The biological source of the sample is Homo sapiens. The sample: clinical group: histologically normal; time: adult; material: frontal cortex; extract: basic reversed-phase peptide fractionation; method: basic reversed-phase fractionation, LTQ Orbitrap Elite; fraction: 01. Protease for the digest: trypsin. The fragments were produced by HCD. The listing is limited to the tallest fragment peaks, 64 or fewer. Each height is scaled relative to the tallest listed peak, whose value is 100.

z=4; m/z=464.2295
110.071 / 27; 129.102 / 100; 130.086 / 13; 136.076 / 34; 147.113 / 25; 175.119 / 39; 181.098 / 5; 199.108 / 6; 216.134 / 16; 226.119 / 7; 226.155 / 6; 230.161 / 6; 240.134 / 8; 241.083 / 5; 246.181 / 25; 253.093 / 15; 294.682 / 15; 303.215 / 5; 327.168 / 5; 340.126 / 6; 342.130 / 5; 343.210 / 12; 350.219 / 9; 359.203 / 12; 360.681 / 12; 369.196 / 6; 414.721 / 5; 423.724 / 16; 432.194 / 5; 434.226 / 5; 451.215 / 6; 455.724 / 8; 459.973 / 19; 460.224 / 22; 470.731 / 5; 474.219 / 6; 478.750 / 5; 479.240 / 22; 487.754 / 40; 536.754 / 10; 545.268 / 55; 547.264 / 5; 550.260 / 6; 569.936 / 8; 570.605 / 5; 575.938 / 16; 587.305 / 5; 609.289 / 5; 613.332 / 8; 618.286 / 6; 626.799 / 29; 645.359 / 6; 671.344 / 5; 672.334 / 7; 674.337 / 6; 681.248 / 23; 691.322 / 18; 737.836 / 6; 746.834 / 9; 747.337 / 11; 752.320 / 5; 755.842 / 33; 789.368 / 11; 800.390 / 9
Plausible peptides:
1. KSKEEYDQEEERKR (0.99)
Modified residues: none; Theoretical neutral mass: 1852.8915 Da; Mass error: -1.4 ppm; Intensity explained: 52%; Bonds covered: 13 of 13; Organism: Homo sapiens; Precursor neutral mass: 1852.889 Da
Peak annotations: 136.08 (Y immonium), 175.12 (y(1)), 199.11 (b(2)-NH3), 216.13 (b(2)), 230.16 (y(3)^2+), 294.68 (y(4)^2+), 303.22 (y(2)), 359.20 (y(5)^2+), 414.72 (y(6)-H2O^2+), 423.72 (y(6)^2+), 432.19 (b(7)-NH3^2+), 459.97 (prec-NH3^4+), 460.22 (prec-NH3^4+ isotope), 474.22 (int. SKEE), 478.75 (y(7)-H2O^2+), 479.24 (y(7)-NH3^2+), 487.75 (y(7)^2+), 536.75 (y(8)-NH3^2+), 545.27 (y(8)^2+), 575.94 (y(13)^3+), 618.29 (y(9)-NH3^2+), 626.80 (y(9)^2+), 691.32 (y(10)^2+), 746.83 (y(11)-H2O^2+), 747.34 (y(11)-H2O^2+ isotope), 755.84 (y(11)^2+)